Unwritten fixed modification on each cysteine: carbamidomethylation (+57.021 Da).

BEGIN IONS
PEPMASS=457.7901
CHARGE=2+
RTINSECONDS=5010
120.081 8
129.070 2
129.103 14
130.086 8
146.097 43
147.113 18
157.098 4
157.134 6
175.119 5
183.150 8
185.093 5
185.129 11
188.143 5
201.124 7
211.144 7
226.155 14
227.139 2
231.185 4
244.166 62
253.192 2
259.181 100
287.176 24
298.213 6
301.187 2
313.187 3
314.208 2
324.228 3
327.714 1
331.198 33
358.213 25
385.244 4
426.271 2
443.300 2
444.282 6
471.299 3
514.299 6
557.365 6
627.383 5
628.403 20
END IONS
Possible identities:
- (+26)-FLALISPK (very likely)
Modified residues: an acetaldehyde adduct on the N-terminus; Bonds covered: 6 of 7; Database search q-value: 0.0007; Source protein: Lipoprotein (TDE_2188, Q73KM9); Residues: 166-173; Precursor neutral mass: 913.566 Da; Order not fixed by the main ion series: F1-L2
Assignments: 120.081 = immonium F, 129.103 = y_1-H2O, 130.086 = y_1-NH3, 146.097 = a_1, 147.113 = y_1, 157.098 = internal-SP-CO, 157.134 = internal-LA-CO, 185.093 = internal-SP, 185.129 = internal-LA, 201.124 = internal-IS, 226.155 = y_2-H2O, 227.139 = y_2-NH3, 244.166 = y_2, 259.181 = a_2, 287.176 = b_2, 298.213 = internal-LAL, 313.187 = y_3-H2O, 314.208 = internal-LIS, 331.198 = y_3, 358.213 = b_3, 385.244 = internal-ALIS, 426.271 = y_4-H2O, 443.300 = a_4, 444.282 = y_4, 471.299 = b_4, 557.365 = y_5, 628.403 = y_6

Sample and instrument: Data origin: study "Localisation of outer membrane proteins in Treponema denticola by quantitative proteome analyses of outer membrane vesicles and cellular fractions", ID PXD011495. Source organism: Treponema denticola ATCC 35405. SDS-PAGE for 6 min, in-gel trypsin digestion, Orbitrap (Q Exactive) LC-MS/MS, label-free quantification with MaxQuant. Recorded for this sample: strain: ATCC 35405. Protease: trypsin. The instrument was Q Exactive, and the fragmentation method was HCD.